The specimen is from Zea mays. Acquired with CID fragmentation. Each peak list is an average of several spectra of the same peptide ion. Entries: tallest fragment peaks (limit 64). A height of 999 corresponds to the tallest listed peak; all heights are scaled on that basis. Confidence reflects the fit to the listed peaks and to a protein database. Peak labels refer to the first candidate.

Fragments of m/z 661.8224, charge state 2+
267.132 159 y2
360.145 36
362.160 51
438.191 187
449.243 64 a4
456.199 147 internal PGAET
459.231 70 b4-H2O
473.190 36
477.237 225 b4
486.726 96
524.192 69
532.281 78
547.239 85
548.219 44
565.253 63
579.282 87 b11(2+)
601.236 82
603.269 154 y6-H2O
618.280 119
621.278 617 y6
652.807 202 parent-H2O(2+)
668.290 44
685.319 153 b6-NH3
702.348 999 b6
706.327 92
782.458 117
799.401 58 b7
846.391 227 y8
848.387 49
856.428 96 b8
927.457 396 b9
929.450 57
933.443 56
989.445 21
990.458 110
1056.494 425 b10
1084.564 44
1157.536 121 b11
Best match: KYNAPQPGAETF
Conf.: 99%
Close rivals: -
Modified residues: none
Matched intensity: 73%
Stretches of unproven order: K1-A4, P5-Q6